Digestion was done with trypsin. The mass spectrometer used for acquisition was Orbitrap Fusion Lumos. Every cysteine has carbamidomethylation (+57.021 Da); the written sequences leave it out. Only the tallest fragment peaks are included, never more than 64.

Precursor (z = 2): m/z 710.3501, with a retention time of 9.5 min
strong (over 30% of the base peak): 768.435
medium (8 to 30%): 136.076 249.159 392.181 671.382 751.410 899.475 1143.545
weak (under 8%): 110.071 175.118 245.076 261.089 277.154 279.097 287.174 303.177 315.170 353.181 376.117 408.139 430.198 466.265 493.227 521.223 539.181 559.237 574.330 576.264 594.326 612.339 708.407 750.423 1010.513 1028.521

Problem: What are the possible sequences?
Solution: LYDEMPPSALQR [99%]

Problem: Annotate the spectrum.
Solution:
- immonium Y, 136.076
- y1, 175.118
- internal DE, 245.076
- a2, 249.159
- internal EM, 261.089
- b2, 277.154
- internal YD, 279.097
- y2, 303.177
- internal PPSA, 353.181
- internal DEM, 376.117
- b3, 392.181
- internal YDE, 408.139
- internal PPSAL, 466.265
- a4, 493.227
- b4, 521.223
- internal YDEM, 539.181
- y5, 574.330
- internal PPSALQ, 594.326
- y6, 671.382
- y7-H2O, 750.423
- y7-NH3, 751.410
- y7, 768.435
- y8, 899.475
- y9-H2O, 1010.513
- y9, 1028.521
- y10, 1143.545